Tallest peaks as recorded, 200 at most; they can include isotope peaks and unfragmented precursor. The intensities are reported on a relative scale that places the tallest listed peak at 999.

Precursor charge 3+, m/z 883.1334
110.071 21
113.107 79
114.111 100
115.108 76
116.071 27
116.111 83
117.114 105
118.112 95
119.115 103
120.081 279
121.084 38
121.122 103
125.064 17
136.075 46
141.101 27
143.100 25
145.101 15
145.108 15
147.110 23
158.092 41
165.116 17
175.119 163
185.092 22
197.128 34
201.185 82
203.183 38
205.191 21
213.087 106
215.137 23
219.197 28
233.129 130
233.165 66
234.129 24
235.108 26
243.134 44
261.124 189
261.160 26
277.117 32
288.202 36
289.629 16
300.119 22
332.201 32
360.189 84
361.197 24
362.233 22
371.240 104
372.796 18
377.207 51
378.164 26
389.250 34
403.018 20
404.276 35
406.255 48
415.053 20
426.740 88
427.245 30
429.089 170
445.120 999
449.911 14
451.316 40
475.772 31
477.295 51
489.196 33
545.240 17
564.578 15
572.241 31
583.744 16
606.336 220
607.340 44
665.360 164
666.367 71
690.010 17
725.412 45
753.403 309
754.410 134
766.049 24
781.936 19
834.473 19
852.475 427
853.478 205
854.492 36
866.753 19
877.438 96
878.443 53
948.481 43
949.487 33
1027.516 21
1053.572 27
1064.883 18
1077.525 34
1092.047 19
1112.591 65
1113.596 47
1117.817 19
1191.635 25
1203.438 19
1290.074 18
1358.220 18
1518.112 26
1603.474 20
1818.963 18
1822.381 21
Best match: [iTRAQ8plex]-TAEFVPYVVFIEAPDFETLR - secure
Monoisotopic mass: 2646.3888 Da | Matched intensity: 50% | Bonds covered: 13 of 19 | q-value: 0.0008 | Protein match: MAGUK p55 subfamily member 2 (Mpp2, D3ZAA9) | Observed mass: 2646.378 Da | Order not shown by the fragments: P6-Y7, V8-I11, P14-D15, F16-E17
Annotated peaks: reporter ion = 113.107; reporter ion = 114.111; reporter ion = 115.108; reporter ion = 116.111; reporter ion = 117.114; reporter ion = 118.112; reporter ion = 119.115; reporter ion = 121.122; imm(Y) = 136.075; y1-17 = 158.092; y1 = 175.119; y2 = 288.202; int(VPY) = 360.189; int(VPY) M+1 = 361.197; y3-18 = 371.240; int(FET) = 378.164; y3 = 389.250; b1 = 406.255; b2 = 477.295; int(PDFE) = 489.196; b3 = 606.336; b3 M+1 = 607.340; y5 = 665.360; y5 M+1 = 666.367; a4 = 725.412; b4 = 753.403; b4 M+1 = 754.410; b5-18 = 834.473; b5 = 852.475; b5 M+1 = 853.478; b5 M+2 = 854.492; y7 = 877.438; y7 M+1 = 878.443; y8 = 948.481; y8 M+1 = 949.487; y9 = 1077.525; b7 = 1112.591; b7 M+1 = 1113.596

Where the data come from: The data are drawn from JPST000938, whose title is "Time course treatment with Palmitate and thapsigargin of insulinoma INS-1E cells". Sampled organism(s): Rattus rattus. The sample: material: INS-1E insulinoma cells; strain: INS-1E. Protease used: trypsin. Setup: LTQ Orbitrap Velos, HCD.